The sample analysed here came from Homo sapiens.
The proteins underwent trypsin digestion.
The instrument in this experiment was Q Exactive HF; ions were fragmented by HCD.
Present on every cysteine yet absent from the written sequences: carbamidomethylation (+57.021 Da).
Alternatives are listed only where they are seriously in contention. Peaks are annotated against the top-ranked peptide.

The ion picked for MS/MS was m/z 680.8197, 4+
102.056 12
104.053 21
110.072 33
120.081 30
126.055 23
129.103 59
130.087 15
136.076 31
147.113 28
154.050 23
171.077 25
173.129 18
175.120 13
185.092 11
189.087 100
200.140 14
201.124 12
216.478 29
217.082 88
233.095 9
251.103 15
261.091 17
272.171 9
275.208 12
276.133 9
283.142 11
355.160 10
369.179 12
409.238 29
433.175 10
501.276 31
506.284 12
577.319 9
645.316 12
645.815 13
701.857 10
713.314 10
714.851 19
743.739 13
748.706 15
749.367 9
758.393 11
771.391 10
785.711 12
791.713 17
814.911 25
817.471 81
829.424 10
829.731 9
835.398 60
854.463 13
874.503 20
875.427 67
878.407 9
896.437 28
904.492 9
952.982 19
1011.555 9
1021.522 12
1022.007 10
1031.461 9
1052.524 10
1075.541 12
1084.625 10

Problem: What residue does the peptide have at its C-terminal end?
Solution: Lysine, i.e. K.

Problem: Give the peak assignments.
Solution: [(147.113, "y1"), (275.208, "y2"), (874.503, "y8"), (1011.555, "y9"), (506.284, "y9²⁺"), (577.319, "y11²⁺"), (714.851, "y13²⁺"), (771.391, "y14²⁺"), (814.911, "y15²⁺"), (896.437, "y16²⁺"), (952.982, "y17²⁺"), (1021.522, "y18²⁺"), (748.706, "y20³⁺"), (791.713, "y21³⁺"), (835.398, "y22³⁺"), (878.407, "y23³⁺"), (217.082, "b2"), (129.103, "y1-H2O"), (130.087, "y1-NH3"), (189.087, "a2"), (173.129, "SL-CO internal"), (200.140, "AK internal"), (201.124, "SL internal"), (233.095, "EM-CO internal"), (251.103, "YS internal"), (261.091, "EM internal"), (102.056, "imm E"), (104.053, "imm M"), (110.072, "imm H"), (136.076, "imm Y")]

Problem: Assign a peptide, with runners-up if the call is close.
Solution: SEMEMAHLYSLCDAAHAQTEVAKK
How sure: secure, 99%

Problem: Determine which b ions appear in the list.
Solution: b2.

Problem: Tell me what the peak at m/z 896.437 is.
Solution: The peak at m/z 896.437 is assigned to y16²⁺, which represents the last 16 residues (YSLCDAAHAQTEVAKK), charge 2+.